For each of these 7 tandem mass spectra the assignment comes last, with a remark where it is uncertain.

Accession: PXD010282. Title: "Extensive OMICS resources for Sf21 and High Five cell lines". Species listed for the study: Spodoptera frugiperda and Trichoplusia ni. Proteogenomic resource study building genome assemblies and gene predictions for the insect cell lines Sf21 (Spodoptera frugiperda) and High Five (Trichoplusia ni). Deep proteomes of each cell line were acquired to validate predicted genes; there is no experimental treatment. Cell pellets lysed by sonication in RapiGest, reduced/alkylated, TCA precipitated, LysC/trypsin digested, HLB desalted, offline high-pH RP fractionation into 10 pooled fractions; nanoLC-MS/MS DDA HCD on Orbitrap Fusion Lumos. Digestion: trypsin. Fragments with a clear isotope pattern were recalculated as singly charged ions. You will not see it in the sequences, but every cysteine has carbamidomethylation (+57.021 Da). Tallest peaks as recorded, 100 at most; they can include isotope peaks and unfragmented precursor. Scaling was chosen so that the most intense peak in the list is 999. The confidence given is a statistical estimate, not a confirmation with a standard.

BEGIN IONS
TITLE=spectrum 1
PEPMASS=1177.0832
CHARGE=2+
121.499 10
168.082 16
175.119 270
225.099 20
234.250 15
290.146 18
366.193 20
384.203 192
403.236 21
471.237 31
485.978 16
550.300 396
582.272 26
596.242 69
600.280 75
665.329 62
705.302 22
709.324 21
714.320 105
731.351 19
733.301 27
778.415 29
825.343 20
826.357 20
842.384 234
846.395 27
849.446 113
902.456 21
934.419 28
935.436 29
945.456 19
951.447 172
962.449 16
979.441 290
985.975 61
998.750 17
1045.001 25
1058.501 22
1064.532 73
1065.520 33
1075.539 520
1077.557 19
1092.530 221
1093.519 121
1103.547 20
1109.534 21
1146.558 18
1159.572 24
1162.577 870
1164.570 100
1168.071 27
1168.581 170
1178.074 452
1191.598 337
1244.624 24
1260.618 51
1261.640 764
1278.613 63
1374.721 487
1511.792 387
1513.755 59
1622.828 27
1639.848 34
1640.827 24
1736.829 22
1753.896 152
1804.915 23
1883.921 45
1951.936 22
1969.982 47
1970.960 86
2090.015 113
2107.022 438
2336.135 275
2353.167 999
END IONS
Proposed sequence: FVHSENQHLVSPEALDFLDR
Reliability: confident
Alternatives: none
Fragment assignments: {"175.119": "y1", "225.099": "internal-HS", "290.146": "y2", "366.193": "b3-H2O", "384.203": "b3", "403.236": "y3", "471.237": "b4", "550.300": "y4", "582.272": "b5-H2O", "600.280": "b5", "665.329": "y5", "714.320": "b6", "778.415": "y6", "825.343": "b7-NH3", "842.384": "b7", "849.446": "y7", "951.447": "a8", "979.441": "b8", "1045.001": "y18-H2O^2+", "1058.501": "y9-NH3", "1064.532": "a9", "1075.539": "y9", "1092.530": "b9", "1103.547": "y19^2+", "1162.577": "y10", "1168.071": "precursor-H2O^2+", "1168.581": "precursor-NH3^2+", "1191.598": "b10", "1244.624": "y11-NH3", "1260.618": "b11-H2O", "1261.640": "y11", "1278.613": "b11", "1374.721": "y12", "1511.792": "y13", "1622.828": "y14-NH3", "1639.848": "y14", "1753.896": "y15", "1951.936": "y17-H2O", "1969.982": "y17", "2090.015": "y18-NH3", "2107.022": "y18", "2353.167": "precursor"}

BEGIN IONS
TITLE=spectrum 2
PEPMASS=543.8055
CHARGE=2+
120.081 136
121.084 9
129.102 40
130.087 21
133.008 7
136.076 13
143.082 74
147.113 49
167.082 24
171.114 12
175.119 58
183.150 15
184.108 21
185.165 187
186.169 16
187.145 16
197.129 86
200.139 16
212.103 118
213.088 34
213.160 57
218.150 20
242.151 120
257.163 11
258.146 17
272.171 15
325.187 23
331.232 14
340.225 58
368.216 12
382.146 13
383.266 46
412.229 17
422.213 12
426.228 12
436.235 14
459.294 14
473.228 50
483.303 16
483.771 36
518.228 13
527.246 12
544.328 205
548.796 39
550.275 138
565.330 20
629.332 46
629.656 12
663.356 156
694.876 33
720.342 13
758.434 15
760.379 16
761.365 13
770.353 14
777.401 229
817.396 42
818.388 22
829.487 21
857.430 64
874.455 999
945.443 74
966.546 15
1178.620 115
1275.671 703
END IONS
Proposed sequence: LVPNINNFR
Reliability: confident
Alternatives: none
Fragment assignments: {"120.081": "immonium F", "121.084": "immonium F isotope", "175.119": "y1", "184.108": "internal-PN-CO", "185.165": "a2", "186.169": "a2 isotope", "197.129": "internal-VP", "212.103": "internal-PN", "213.160": "b2", "325.187": "internal-PNI", "436.235": "y3", "550.275": "y4", "663.356": "y5", "760.379": "y6-NH3", "777.401": "y6", "857.430": "y7-NH3", "874.455": "y7"}

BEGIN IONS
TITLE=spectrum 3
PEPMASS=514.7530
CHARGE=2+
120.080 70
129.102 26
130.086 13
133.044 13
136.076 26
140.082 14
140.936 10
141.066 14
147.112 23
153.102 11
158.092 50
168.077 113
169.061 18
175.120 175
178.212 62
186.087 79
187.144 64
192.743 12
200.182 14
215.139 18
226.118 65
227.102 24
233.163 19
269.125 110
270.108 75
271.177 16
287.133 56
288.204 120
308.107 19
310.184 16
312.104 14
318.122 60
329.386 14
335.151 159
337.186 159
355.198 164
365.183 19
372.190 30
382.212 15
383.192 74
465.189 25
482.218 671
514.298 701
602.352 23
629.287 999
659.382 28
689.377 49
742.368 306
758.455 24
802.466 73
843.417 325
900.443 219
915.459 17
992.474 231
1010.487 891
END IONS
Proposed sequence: QGTLFFCR
Reliability: confident
Alternatives: none
Fragment assignments: {"120.080": "immonium F", "133.044": "immonium C(cam)", "158.092": "a2", "168.077": "b2-H2O", "169.061": "b2-NH3", "175.120": "y1", "186.087": "b2", "187.144": "internal-TL-CO", "215.139": "internal-TL", "269.125": "b3-H2O", "270.108": "b3-NH3", "287.133": "b3", "308.107": "internal-FC", "318.122": "y2-NH3", "335.151": "y2", "382.212": "b4-H2O", "383.192": "b4-NH3", "465.189": "y3-NH3", "482.218": "y3", "629.287": "y4", "742.368": "y5", "843.417": "y6", "900.443": "y7"}

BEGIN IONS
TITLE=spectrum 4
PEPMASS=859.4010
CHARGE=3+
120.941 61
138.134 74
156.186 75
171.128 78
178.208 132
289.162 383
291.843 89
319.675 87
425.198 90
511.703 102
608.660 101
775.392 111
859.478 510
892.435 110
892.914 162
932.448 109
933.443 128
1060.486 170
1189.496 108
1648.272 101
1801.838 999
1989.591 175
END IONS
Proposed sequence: FNANISQPPTESTEQTEANLDNR
Reliability: possible
Alternatives: none
Fragment assignments: {"289.162": "y2", "892.914": "y16-NH3^2+", "932.448": "y8", "933.443": "y8 isotope", "1060.486": "y9", "1801.838": "y16"}

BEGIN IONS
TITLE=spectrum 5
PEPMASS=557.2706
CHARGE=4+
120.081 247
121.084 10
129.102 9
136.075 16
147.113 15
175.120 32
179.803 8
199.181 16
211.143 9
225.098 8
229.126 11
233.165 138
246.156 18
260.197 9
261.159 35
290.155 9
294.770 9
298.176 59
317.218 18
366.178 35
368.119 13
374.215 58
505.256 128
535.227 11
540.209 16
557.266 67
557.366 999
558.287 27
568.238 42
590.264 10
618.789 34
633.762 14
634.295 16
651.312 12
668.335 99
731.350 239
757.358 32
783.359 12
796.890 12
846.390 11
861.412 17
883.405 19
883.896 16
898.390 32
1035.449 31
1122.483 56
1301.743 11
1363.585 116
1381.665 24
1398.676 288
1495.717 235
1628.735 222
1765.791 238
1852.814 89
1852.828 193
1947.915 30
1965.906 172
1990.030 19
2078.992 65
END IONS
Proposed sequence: FLLSHDDPERAVDPEMQAR
Reliability: confident
Alternatives: none
Fragment assignments: {"120.081": "immonium F", "121.084": "immonium F isotope", "175.120": "y1", "225.098": "internal-SH", "229.126": "y2-NH3", "233.165": "a2", "246.156": "y2", "261.159": "b2", "366.178": "y6^2+", "368.119": "internal-HDD", "374.215": "y3", "505.256": "y4", "634.295": "y5", "651.312": "y11^2+", "668.335": "internal-PERAVD", "731.350": "y6", "757.358": "y13^2+", "796.890": "b14^2+", "861.412": "b15^2+", "883.405": "y15^2+", "1381.665": "y12-NH3", "1398.676": "y12", "1495.717": "b13", "1628.735": "y14", "1765.791": "y15", "1947.915": "y17-H2O", "1965.906": "y17", "2078.992": "y18"}

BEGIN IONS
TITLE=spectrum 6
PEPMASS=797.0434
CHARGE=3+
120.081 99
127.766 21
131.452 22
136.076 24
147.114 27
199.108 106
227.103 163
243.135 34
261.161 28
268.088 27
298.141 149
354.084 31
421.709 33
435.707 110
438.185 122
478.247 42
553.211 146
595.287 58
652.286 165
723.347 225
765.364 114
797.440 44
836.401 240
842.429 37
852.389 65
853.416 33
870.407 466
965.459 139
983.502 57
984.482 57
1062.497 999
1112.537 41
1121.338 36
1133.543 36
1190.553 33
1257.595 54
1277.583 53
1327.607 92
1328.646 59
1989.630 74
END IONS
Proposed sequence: ESAHGLQFIESGAPEAIVDCMK
Reliability: confident
Alternatives: none
Fragment assignments: {"120.081": "immonium F", "147.114": "y1", "199.108": "internal-PE-CO", "227.103": "internal-PE", "243.135": "internal-IE", "261.161": "internal-FI", "298.141": "b6^2+", "435.707": "b8^2+", "438.185": "y3", "553.211": "y4", "595.287": "b6", "652.286": "y5", "723.347": "b7", "765.364": "y6", "836.401": "y7", "852.389": "b8-H2O", "870.407": "b8", "965.459": "y8", "983.502": "b9", "1062.497": "y9", "1112.537": "b10", "1133.543": "y10", "1190.553": "y11", "1277.583": "y12", "1327.607": "b13"}

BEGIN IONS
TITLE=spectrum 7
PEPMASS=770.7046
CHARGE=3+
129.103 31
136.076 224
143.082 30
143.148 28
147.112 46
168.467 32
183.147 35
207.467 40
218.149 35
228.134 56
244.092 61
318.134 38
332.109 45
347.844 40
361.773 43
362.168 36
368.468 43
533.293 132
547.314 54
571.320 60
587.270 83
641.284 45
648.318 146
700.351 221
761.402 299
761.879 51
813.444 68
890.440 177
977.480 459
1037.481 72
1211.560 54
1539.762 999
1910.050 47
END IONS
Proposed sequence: KDDDLLLNENYSEIDTDVAK
Reliability: confident
Alternatives: none
Fragment assignments: {"129.103": "y1-H2O", "136.076": "immonium Y", "147.112": "y1", "218.149": "y2", "228.134": "internal-LN", "244.092": "internal-NE", "332.109": "internal-DTD", "533.293": "y5", "587.270": "b5", "648.318": "y6", "700.351": "b6", "761.402": "y7", "813.444": "b7", "890.440": "y8", "977.480": "y9"}